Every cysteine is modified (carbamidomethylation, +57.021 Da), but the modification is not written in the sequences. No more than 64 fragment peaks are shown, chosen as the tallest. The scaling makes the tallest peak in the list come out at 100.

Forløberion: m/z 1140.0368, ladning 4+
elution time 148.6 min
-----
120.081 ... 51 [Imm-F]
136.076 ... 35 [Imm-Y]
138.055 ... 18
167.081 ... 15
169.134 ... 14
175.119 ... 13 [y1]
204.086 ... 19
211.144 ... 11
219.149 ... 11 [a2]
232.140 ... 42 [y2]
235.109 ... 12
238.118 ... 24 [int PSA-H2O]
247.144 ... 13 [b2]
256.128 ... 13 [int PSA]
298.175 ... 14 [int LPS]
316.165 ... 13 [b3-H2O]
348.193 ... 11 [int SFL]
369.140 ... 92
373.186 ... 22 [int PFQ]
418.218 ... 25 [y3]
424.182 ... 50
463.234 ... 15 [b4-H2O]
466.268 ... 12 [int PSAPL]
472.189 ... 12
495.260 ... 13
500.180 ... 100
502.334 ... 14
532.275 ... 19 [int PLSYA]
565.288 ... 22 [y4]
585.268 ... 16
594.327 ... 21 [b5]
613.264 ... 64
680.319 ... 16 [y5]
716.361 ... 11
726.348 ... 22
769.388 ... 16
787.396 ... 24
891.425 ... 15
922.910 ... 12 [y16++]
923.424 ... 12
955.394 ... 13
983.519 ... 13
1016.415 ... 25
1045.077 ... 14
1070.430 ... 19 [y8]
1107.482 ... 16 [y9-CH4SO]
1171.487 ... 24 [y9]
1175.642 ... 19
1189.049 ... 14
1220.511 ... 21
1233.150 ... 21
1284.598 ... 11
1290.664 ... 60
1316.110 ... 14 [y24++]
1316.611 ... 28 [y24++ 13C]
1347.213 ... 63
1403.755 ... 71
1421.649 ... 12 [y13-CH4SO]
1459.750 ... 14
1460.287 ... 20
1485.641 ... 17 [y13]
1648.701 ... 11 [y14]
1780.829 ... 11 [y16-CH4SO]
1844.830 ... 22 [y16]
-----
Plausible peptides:
1. FVSFLPFQFSYMDFGLPSAPLSYAPVYGSGLTDQM[Oxidation]DFWGR [90%]
PTMs: oxidation on M35
Chemical formula: C217H298N46O59S2
Error: +0.2 ppm
Intensity explained: 38%
Backbone bonds with an ion: 13 of 39
Stretches of unproven order: F1-V2, S3-L5, P6-L16, P17-A24, P25-V26, G28-L31, D33-M35

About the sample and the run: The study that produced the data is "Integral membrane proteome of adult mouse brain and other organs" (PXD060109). The sample analysed here came from Mus musculus. The sample: genotype: wild type; material: kidney; extract: integral membrane fraction (carbonate-extracted); time: adult. Protein cleavage by trypsin.